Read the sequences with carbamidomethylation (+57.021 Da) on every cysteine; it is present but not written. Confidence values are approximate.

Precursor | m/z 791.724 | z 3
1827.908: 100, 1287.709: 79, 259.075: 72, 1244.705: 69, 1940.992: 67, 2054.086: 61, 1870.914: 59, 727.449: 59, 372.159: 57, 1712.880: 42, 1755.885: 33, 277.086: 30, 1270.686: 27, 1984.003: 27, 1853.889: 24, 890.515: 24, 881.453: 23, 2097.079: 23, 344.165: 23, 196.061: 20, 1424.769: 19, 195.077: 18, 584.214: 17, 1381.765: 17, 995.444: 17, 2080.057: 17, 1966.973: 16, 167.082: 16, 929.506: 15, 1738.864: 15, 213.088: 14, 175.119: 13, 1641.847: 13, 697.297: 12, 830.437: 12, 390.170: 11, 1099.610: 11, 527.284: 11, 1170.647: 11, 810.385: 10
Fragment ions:
mz,ion
1287.709,y10
259.075,b2-H2O
1870.914,y15
727.449,y6
372.159,b3-H2O
1755.885,y14
277.086,b2
1270.686,y10-NH3
1984.003,y16
1853.889,y15-NH3
890.515,y7
2097.079,y17
1424.769,y11
2080.057,y17-NH3
1966.973,y16-NH3
1738.864,y14-NH3
213.088,b2-CH4SO
175.119,y1
390.170,b3
First choice: EM(ox)LLDAMEHPEK(carb)YPQLTIR - fairly high
Elemental formula: C103H165N27O33S2; Calculated mass: 2372.1505 Da; Explained intensity: 51%; Cleavages seen: 9 of 18; Precursor neutral mass: 2372.150 Da

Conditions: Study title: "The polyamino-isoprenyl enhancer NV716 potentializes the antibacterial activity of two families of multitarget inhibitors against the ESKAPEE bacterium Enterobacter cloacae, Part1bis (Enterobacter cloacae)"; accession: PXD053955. Taxonomy: Enterobacter cloacae. Conditions of this sample: strain: ATCC 23355; material: cell lysate; extract: streptavidin enrichment of click-labelled proteins. Peptides were produced with trypsin as the protease. Mass spectrometer: Q Exactive Plus. Where isotope peaks gave a fragment's charge, it was converted to its singly charged m/z.